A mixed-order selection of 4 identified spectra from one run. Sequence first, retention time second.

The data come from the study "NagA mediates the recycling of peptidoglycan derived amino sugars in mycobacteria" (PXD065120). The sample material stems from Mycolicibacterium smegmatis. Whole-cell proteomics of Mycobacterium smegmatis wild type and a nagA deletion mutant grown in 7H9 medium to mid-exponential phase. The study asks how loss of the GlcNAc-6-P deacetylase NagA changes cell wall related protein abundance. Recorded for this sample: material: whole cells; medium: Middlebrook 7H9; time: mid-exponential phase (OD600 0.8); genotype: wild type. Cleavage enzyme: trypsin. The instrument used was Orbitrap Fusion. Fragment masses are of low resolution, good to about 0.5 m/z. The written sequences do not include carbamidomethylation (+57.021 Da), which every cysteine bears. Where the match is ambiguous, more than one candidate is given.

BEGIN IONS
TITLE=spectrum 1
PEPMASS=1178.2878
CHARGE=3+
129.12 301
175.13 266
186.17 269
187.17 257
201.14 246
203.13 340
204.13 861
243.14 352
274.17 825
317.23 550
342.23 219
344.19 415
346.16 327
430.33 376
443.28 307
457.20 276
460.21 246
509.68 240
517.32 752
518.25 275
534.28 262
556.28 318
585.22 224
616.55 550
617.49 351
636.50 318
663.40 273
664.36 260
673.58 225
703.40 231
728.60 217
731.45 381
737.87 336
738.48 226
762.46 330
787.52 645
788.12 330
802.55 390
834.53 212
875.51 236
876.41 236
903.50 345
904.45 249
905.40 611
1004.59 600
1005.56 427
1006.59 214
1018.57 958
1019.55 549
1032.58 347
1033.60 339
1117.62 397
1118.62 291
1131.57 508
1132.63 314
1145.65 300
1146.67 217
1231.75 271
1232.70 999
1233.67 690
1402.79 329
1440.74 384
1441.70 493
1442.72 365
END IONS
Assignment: KAM[Oxidation]LQDMAILTGGQVISEEVGLSLETADVSLLGK (95%)
Fragment ions:
ion	m/z
y1-H2O	129.12
y2-H2O	186.17
y2	204.13
y3	317.23
y4	430.33
b4-NH3	443.28
b4	460.21
b9^2	509.68
y5	517.32
y5+i	518.25
y6	616.55
y13^2	673.58
b6	703.40
y7	731.45
b14^2	737.87
b15^2	787.52
y8	802.55
b7	834.53
y9	903.50
y9+i	904.45
b8	905.40
b9	1018.57
b9+i	1019.55
y10	1032.58
b10	1131.57
b10+i	1132.63
y11	1145.65
y11+i	1146.67
y12 or b11	1232.70
y14	1402.79
Elution time: 108.2 minutes

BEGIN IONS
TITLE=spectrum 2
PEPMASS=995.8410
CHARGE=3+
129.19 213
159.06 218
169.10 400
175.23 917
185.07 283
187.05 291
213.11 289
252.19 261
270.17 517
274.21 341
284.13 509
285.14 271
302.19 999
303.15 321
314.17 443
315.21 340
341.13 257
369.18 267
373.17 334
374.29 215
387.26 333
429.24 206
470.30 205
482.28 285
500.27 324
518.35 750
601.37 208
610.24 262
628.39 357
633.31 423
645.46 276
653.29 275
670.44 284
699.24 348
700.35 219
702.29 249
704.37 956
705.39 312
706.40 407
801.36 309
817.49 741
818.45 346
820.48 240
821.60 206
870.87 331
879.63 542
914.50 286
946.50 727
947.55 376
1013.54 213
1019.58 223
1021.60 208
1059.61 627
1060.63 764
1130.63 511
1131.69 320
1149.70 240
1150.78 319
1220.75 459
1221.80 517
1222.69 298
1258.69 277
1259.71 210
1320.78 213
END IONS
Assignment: LGVDTDSLLVSQPDTGEQALEIADMLVR (99%)
Fragment ions:
ion	m/z
y1	175.23
b3-H2O	252.19
b3	270.17
y2	274.21
y3-H2O	369.18
y3	387.26
y4-H2O	500.27
y4	518.35
b6	601.37
y5	633.31
y6	704.37
y6+i	705.39
b8	801.36
y7	817.49
y7+i	818.45
y16^2	879.63
b9	914.50
y8	946.50
y8+i	947.55
b10	1013.54
y9	1059.61
y10	1130.63
y10+i	1131.69
y21^2	1149.70
y11	1258.69
y11+i	1259.71
Elution time: 109.1 minutes

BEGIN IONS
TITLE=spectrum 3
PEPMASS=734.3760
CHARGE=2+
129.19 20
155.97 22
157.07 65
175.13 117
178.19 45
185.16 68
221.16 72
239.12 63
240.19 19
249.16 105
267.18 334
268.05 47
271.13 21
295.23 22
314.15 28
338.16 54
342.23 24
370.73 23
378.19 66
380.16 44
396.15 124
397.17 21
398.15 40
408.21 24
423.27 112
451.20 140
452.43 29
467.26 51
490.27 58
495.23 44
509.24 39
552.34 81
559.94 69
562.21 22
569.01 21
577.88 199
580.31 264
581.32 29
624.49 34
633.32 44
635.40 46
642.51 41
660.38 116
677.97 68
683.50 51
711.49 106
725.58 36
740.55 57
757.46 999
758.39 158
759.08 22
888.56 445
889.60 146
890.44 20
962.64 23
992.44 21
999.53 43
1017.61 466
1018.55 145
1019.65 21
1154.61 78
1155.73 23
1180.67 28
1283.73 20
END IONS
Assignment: LAEHEMPGLMALR (99%)
Fragment ions:
ion	m/z
y1	175.13
b2	185.16
y2-NH3	271.13
b3	314.15
y3-NH3	342.23
a4	423.27
b4	451.20
y4	490.27
a5	552.34
b5-H2O	562.21
y10^2	577.88
b5	580.31
b5+i	581.32
y6	660.38
y12^2	677.97
b6	711.49
precursor-H2O^2	725.58
y7	757.46
y7+i	758.39
y8	888.56
y8+i	889.60
y9-H2O	999.53
y9	1017.61
y9+i	1018.55
y10	1154.61
y10+i	1155.73
b11	1180.67
y11	1283.73
Elution time: 55.9 minutes

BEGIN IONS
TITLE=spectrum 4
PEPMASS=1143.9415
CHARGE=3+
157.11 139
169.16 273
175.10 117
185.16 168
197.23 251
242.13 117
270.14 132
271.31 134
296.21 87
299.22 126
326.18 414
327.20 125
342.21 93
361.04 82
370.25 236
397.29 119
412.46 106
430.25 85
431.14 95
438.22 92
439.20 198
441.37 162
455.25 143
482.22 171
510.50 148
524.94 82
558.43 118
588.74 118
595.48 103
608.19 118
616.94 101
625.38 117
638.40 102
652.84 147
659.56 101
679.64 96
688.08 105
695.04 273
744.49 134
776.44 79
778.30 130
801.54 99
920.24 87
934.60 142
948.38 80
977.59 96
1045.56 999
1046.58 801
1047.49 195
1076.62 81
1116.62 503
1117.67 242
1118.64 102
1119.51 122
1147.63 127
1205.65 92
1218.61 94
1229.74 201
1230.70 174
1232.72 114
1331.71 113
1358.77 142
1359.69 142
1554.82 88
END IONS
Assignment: IAGGLAAAGIGHGDAVGVLAGFPVEIAPTAQGVWMR (98%)
Fragment ions:
ion	m/z
y1-H2O or a2	157.11
y1	175.10
b2	185.16
b3	242.13
y4^2	296.21
b4	299.22
b15^2	616.94
b8	625.38
b17^2	695.04
b18^2	744.49
y6	776.44
y8	948.38
y9	1045.56
y10	1116.62
y10+i	1117.67
y11	1229.74
y11+i	1230.70
b15	1232.72
b16	1331.71
y12	1358.77
y12+i	1359.69
y14	1554.82
Elution time: 104.8 minutes